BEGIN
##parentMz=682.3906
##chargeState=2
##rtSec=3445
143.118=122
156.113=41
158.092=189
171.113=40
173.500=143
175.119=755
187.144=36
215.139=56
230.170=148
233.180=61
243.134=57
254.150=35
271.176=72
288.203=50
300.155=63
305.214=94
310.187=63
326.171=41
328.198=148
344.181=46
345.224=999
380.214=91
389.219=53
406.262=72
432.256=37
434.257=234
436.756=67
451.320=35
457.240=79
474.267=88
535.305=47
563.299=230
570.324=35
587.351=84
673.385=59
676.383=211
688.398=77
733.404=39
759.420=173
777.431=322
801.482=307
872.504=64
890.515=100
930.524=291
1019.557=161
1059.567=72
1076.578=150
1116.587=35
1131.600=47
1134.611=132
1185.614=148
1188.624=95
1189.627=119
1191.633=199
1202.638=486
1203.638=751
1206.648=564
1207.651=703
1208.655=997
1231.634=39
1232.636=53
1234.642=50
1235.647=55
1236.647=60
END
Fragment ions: y1 (175.119) | y2 (288.203) | y3 (345.224) | y4 (474.267) | y5 (587.351) | y6 (688.398) | y7 (801.482) | y8 (930.524) | b1 (434.257) | b2 (563.299) | b3 (676.383) | b4 (777.431) | b5 (890.515) | b6 (1019.557) | b7 (1076.578) | y1-NH3 (158.092) | y2-NH3 (271.176) | y3-NH3 (328.198) | y4-NH3 (457.240) | y5-NH3 (570.324) | b4-H2O (759.420) | b5-H2O (872.504) | a1 (406.262) | a2 (535.305) | p-H2O^2+ (673.385) | GI-CO internal (143.118) | GI internal (171.113) | LT-CO internal (187.144) | LT internal (215.139) | EL internal (243.134) | LEG internal (300.155) | ELT-H2O internal (326.171) | ELT internal (344.181) | tag ion (305.214)
Proposed sequence: [TMTpro]-EELTLEGIR (99%)
Modified residues: a TMTpro tag on the N-terminus | Precursor mass error: -0.9 ppm | Intensity explained: 51% | Bonds covered: 8 of 8 | Observed mass: 1362.767 Da

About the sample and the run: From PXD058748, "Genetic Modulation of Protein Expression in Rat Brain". Source species: Rattus norvegicus. Conditions of this sample: material: whole brain. Proteins were cut into peptides with trypsin. How were the spectra acquired? On Orbitrap Fusion, using HCD.